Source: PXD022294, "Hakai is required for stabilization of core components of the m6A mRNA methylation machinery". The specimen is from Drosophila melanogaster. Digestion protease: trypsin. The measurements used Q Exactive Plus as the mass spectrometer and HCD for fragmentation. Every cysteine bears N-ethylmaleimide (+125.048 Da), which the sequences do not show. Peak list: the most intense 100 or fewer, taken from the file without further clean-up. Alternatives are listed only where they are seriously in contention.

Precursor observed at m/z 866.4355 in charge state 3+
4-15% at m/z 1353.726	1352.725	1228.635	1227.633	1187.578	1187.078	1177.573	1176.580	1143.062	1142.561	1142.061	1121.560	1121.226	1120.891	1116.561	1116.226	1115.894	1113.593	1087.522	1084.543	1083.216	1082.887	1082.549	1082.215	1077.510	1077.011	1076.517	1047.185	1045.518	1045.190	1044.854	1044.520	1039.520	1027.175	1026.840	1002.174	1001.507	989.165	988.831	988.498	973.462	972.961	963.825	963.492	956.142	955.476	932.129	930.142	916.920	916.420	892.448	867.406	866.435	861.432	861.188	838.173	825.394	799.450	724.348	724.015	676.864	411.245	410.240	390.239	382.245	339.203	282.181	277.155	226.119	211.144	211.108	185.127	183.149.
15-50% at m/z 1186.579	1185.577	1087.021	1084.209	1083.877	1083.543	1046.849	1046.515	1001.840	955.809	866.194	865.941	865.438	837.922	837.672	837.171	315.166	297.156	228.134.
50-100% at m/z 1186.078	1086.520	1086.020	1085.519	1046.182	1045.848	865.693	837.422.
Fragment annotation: 825.394 -> y7, 1039.520 -> y9, 1176.580 -> y10, 916.420 -> y15++, 972.961 -> y16++, 1085.519 -> y18++, 1142.061 -> y19++, 1185.577 -> y20++, 228.134 -> b2, 315.166 -> b3, 1076.517 -> y18-H2O++, 1077.011 -> y18-NH3++, 211.108 -> b2-NH3, 297.156 -> b3-H2O, 410.240 -> b4-H2O, 866.435 -> parent+++, 339.203 -> internal-LPQ, 411.245 -> b4-H2O isotope, 916.920 -> y15++ isotope, 973.462 -> y16++ isotope, 1077.510 -> y18-NH3++ isotope, 1086.020 -> y18++ isotope, 1086.520 -> y18++ 2nd isotope, 1087.021 -> y18++ 3rd isotope, 1142.561 -> y19++ isotope, 1143.062 -> y19++ 2nd isotope, 1177.573 -> y10 isotope, 1186.078 -> y20++ isotope, 1186.579 -> y20++ 2nd isotope, 1187.078 -> y20++ 3rd isotope
Peptide: VQSLPQIYEEFSHTINNADQQK(+8.01) (prob. 0.99)
Elemental formula: C107[13C]6H173N29[15N]2O39
Explained intensity: 39%
Neutral mass: 2596.285 Da
Order not shown by the fragments: V1-Q2, P5-Q6, Y8-S12, T14-I15, N16-K22